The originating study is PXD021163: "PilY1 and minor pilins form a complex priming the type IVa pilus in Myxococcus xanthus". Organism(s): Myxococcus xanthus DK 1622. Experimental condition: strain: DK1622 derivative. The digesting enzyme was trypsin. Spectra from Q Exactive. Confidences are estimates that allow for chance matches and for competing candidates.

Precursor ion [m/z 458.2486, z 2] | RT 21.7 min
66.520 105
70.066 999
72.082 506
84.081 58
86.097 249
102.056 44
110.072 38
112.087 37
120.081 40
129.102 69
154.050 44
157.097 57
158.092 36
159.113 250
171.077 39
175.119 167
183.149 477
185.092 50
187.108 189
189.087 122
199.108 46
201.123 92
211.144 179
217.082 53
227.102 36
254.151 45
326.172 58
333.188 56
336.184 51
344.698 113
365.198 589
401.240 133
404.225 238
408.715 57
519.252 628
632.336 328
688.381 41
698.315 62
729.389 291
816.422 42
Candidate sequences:
  VSPLDASAR (0.99)
Molecular formula: C38H66N12O14; Calculated mass: 914.4821 Da; Bonds covered: 7 of 8; Source protein: Heat shock protein 70 family protein (MXAN_5322, Q1D1K1); Organism: Myxococcus xanthus; Observed mass: 914.483 Da
Fragment assignments:
P immonium 70.066
V immonium 72.082
L/I immonium 86.097
R-NH3 immonium 112.087
int(SP-CO) 157.097
y(1)-NH3 158.092
a(2) 159.113
y(1) 175.119
int(PL-CO) 183.149
int(SP) 185.092
b(2) 187.108
int(PL) 211.144
int(PLD) 326.172
y(3) 333.188
y(7)^2+ 365.198
y(4) 404.225
y(8)^2+ 408.715
y(5) 519.252
y(6) 632.336
y(7) 729.389
y(8) 816.422